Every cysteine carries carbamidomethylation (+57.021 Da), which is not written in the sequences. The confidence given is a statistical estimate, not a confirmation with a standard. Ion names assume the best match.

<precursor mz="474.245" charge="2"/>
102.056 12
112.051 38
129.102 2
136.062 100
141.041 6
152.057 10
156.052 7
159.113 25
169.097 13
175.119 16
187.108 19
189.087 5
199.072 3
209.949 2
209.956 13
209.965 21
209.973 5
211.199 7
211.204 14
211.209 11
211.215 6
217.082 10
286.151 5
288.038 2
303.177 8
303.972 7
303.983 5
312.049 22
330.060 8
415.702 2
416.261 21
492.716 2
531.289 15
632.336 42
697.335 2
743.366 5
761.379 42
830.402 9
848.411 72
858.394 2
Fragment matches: 175.119 -> y1 +R, 303.177 -> y2 +Q, 416.261 -> y3 +I, 531.289 -> y4 +D, 632.336 -> y5 +T, 761.379 -> y6 +E, 848.411 -> y7 +S, 187.108 -> b2 +VS, 286.151 -> y2-NH3, 743.366 -> y6-H2O, 830.402 -> y7-H2O, 415.702 -> y7-H2O++, 169.097 -> b2-H2O, 159.113 -> a2, 189.087 -> internal-SE-CO, 199.072 -> internal-SE-H2O, 217.082 -> internal-SE, 102.056 -> immonium E
Candidate sequences: {"VSETDIQR": "99%"}
Mods: none; Formula: C38H66N12O16; Calculated mass: 946.4720 Da; Matched intensity: 53%; Bond coverage: 7 of 7; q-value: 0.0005; Measured neutral mass: 946.475 Da

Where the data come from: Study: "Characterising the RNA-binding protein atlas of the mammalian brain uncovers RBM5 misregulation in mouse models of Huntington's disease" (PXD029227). The sample comes from Mus musculus. Experimental condition: material: brain hemisphere dissociated cells; genotype: wild type (R6/2 littermate); treatment: not cross-linked; extract: oligo(dT) pull-down of RNA-bound peptides; method: Q Exactive HF, C18 nanoLC, DDA. The protein sample was treated with trypsin for digestion. MS2 fragmentation method: HCD.